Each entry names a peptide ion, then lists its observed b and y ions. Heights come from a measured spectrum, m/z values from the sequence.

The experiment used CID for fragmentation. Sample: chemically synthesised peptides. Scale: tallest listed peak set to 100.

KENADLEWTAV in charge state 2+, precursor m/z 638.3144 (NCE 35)
579.775=100.0 "b10^2"
800.378=16.6 "b7"
1087.505=15.5 "b9"
986.458=14.5 "b8"
544.256=13.6 "b9^2"
476.250=9.8 "y4"
671.336=9.5 "b6"
605.293=7.5 "y5"
1158.543=6.9 "b10"
558.252=6.5 "b5"
290.171=3.2 "y3"
443.225=2.4 "b4"
718.377=2.0 "y6"
189.123=1.7 "y2"
833.404=1.7 "y7"
258.145=1.1 "b2"
372.188=0.8 "b3"
493.733=0.8 "b8^2"
904.441=0.7 "y8"
1018.484=0.6 "y9"
400.693=0.3 "b7^2"
1147.527=0.3 "y10"
336.172=0.1 "b6^2"

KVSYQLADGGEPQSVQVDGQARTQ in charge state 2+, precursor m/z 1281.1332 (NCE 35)
1656.794=100.0 "y16"
1413.708=96.3 "y13"
660.342=83.9 "y6"
905.473=71.5 "b8"
1148.558=54.5 "b11"
1901.924=46.2 "b18"
1002.496=32.3 "y9"
775.369=28.9 "y7"
1559.770=19.5 "b15"
1786.897=17.1 "b17"
1188.597=16.9 "y11"
1771.821=16.4 "y17"
1208.099=12.9 "b23^2"
1842.858=12.4 "y18"
874.438=12.4 "y8"
1157.575=9.7 "b22^2"
1101.565=9.4 "y10"
1542.751=8.7 "y14"
790.446=8.6 "b7"
1955.942=7.8 "y19"
1373.670=7.5 "b13"
1687.829=7.4 "b16"
1599.772=7.0 "y15"
719.409=5.5 "b6"
1460.702=4.3 "b14"
1217.086=4.1 "y23^2"
1019.516=3.9 "b10"
475.262=3.4 "y4"
962.494=3.1 "b9"
606.325=2.4 "b5"
1245.611=2.4 "b12"
1316.655=2.4 "y12"
1167.552=2.2 "y22^2"
603.321=1.6 "y5"
404.225=1.4 "y3"
478.266=1.2 "b4"
1958.945=1.1 "b19"
1124.035=0.8 "y21^2"
886.414=0.6 "y17^2"
1042.504=0.6 "y20^2"
707.358=0.6 "y13^2"
800.390=0.5 "y15^2"
978.474=0.4 "y19^2"
1044.006=0.3 "b20^2"
687.338=0.3 "b13^2"
951.466=0.3 "b18^2"
844.418=0.2 "b16^2"
658.831=0.2 "y12^2"
780.389=0.2 "b15^2"
893.952=0.2 "b17^2"
623.309=0.1 "b12^2"
1079.524=0.1 "b21^2"

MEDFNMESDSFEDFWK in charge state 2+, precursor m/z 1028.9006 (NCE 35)
1160.490=100.0 "y9"
1289.532=85.5 "y10"
1420.573=39.1 "y11"
958.430=33.7 "y7"
1534.615=31.7 "y12"
1073.457=31.3 "y8"
871.398=20.4 "y6"
724.330=20.4 "y5"
768.269=18.0 "b6"
897.312=17.7 "b7"
595.287=16.9 "y4"
984.344=10.7 "b8"
1099.371=10.2 "b9"
480.261=10.2 "y3"
1577.541=10.0 "b13"
637.229=9.2 "b5"
1681.684=9.0 "y13"
1724.609=8.6 "b14"
1462.514=8.3 "b12"
376.117=8.2 "b3"
1910.688=7.7 "b15"
1796.711=7.1 "y14"
333.192=6.5 "y2"
1186.403=5.3 "b10"
523.186=5.0 "b4"
1333.471=4.5 "b11"
645.270=4.3 "y10^2"
963.380=3.8 "y15^2"
841.346=2.0 "y13^2"
767.811=1.5 "y12^2"
537.232=1.0 "y8^2"
710.790=0.8 "y11^2"
1925.753=0.3 "y15"